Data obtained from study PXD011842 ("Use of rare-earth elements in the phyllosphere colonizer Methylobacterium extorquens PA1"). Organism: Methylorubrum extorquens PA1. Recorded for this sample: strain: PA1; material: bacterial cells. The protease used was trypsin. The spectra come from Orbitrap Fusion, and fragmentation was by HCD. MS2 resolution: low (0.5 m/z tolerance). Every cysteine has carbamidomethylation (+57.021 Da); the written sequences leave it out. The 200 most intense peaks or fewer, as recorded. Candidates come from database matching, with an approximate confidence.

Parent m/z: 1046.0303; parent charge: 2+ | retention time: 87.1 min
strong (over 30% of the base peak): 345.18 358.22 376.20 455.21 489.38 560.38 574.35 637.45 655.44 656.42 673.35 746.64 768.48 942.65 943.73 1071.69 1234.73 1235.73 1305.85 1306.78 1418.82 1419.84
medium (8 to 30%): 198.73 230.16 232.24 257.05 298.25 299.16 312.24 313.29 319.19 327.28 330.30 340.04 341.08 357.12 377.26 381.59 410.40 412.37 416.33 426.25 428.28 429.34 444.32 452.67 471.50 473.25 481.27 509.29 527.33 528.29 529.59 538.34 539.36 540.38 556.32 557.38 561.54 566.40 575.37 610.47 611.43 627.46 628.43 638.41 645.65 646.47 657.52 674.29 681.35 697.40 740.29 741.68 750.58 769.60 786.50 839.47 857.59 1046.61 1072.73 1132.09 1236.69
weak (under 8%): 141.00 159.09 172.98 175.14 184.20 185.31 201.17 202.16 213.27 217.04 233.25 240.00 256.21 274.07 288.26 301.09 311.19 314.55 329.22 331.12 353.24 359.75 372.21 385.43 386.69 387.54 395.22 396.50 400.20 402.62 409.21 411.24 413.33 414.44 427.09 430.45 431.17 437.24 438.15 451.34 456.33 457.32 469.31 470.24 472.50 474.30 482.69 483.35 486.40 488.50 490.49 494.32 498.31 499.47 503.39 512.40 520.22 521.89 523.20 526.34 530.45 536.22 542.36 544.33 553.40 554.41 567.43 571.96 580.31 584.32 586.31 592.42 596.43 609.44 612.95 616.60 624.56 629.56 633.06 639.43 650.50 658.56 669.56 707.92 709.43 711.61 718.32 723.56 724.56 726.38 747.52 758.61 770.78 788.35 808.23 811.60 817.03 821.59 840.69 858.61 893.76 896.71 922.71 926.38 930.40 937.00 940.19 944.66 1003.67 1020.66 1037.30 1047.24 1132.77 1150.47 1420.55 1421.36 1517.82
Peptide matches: {"GATGADTVIAYEPVWAIGSGR": "99%"}
Modifications: none
Chemical formula: C93H143N25O30
Calculated mass: 2090.0433 Da
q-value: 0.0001
Source protein: Triosephosphate isomerase (tpiA, A0A1S1P1P8)
Organism: Methylorubrum extorquens
Neutral mass: 2090.046 Da
Order not shown by the fragments: G1-T3, G4-A5, P13-V14
Peak annotations: imm W = 159.09, y1 = 175.14, b3 = 230.16, y2 = 232.24, y3 = 319.19, a5 = 330.30, b5 = 358.22, y4 = 376.20, y4 M+1 = 377.26, b6-H2O = 455.21, b6-H2O M+1 = 456.33, b6 = 473.25, y5 = 489.38, y5 M+1 = 490.49, y6-H2O = 542.36, b7-H2O = 556.32, y6 = 560.38, y6 M+1 = 561.54, b7 = 574.35, b7 M+1 = 575.37, b8-H2O = 655.44, b8-H2O M+1 = 656.42, b8 = 673.35, b8 M+1 = 674.29, y7 = 746.64, y7 M+1 = 747.52, b9-H2O = 768.48, b9-H2O M+1 = 769.60, b9 = 786.50, b10-H2O = 839.47, b10 = 857.59, b10 M+1 = 858.61, y9 = 942.65, y9 M+1 = 943.73, b11 = 1020.66, y10 = 1071.69, y10 M+1 = 1072.73, y11 = 1234.73, y12 = 1305.85, y12 M+1 = 1306.78, y13 = 1418.82, y13 M+1 = 1419.84, y14 = 1517.82